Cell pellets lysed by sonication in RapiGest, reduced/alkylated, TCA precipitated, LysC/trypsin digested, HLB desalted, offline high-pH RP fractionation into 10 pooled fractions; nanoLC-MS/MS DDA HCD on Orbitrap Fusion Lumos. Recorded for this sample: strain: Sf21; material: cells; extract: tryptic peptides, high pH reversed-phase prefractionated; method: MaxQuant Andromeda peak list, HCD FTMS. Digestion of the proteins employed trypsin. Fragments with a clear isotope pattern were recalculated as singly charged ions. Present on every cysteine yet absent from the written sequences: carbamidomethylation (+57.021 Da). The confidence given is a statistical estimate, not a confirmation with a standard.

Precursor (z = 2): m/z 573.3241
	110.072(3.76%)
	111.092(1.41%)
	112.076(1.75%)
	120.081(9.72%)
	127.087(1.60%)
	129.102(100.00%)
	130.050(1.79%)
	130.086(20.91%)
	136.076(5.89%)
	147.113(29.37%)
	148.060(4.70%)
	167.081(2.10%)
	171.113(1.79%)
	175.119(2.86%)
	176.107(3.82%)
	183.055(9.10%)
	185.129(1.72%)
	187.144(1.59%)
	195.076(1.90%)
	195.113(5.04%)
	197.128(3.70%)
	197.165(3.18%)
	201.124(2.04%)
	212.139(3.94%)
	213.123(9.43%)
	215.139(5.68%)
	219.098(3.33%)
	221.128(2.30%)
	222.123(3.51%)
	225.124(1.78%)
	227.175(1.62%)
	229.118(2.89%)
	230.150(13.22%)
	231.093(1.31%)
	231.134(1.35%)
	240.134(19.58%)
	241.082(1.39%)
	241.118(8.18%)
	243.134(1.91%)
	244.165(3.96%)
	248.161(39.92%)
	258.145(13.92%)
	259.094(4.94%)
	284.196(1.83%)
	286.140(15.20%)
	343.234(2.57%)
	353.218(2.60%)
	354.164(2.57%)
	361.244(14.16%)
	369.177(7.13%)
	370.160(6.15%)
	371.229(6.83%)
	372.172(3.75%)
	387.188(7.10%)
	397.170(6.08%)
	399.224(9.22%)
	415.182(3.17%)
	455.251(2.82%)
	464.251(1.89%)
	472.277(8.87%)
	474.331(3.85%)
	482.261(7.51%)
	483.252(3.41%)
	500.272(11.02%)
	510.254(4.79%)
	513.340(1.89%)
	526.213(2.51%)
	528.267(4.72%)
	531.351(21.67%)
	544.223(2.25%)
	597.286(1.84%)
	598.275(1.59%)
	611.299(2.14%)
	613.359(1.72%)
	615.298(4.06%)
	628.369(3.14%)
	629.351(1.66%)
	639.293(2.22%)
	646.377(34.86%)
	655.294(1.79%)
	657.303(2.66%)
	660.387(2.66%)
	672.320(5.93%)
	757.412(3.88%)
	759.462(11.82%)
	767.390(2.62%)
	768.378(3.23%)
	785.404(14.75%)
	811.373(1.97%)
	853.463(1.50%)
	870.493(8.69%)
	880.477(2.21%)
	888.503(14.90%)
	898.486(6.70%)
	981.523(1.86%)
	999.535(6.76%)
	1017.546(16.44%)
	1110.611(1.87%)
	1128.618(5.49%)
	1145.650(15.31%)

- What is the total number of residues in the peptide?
  Its length is 10 residues.

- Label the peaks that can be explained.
  147.113 [y(1) +K], 248.161 [y(2) +T], 361.244 [y(3) +L], 474.331 [y(4) +L], 531.351 [y(5) +G], 646.377 [y(6) +D], 759.462 [y(7) +I], 888.503 [y(8) +E], 1017.546 [y(9) +E], 258.145 [b(2) +KE], 387.188 [b(3) +E], 500.272 [b(4) +I], 615.298 [b(5) +D], 672.320 [b(6) +G], 785.404 [b(7) +L], 898.486 [b(8) +L], 999.535 [b(9) +T], 129.102 [y(1)-H2O], 130.086 [y(1)-NH3], 231.134 [y(2)-NH3], 343.234 [y(3)-H2O], 513.340 [y(5)-H2O], 628.369 [y(6)-H2O], 629.351 [y(6)-NH3], 371.229 [y(7)-H2O++], 870.493 [y(8)-H2O], 240.134 [b(2)-H2O], 241.118 [b(2)-NH3], 369.177 [b(3)-H2O], 370.160 [b(3)-NH3], 482.261 [b(4)-H2O], 597.286 [b(5)-H2O], 598.275 [b(5)-NH3], 655.294 [b(6)-NH3], 767.390 [b(7)-H2O], 768.378 [b(7)-NH3], 880.477 [b(8)-H2O], 981.523 [b(9)-H2O], 230.150 [a(2)], 472.277 [a(4)], 757.412 [a(7)], 171.113 [internal GL], 187.144 [internal LT-CO], 197.128 [internal LT-H2O], 201.124 [internal ID-CO], 215.139 [internal LT], 225.124 [internal EI-H2O], 227.175 [internal LL], 229.118 [internal ID], 241.082 [internal EE-H2O], 243.134 [internal EI], 259.094 [internal EE], 284.196 [internal GLL], 286.140 [internal IDG], 399.224 [internal IDGL], 415.182 [internal EIDG]

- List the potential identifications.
  1. KEEIDGLLTK	high

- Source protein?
  Translation elongation factor 2 (LOC118265757, A0A9R0CZA2, Spodoptera frugiperda), residues 295 to 304 (not unique: other genes encoding it, 2).

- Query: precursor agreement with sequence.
  Using the theoretical m/z of 573.3243, one obtains an error of -0.3 ppm.

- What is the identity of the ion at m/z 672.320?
  The signal at m/z 672.320 is annotated b(6): the first 6 residues (KEEIDG), charge 1+.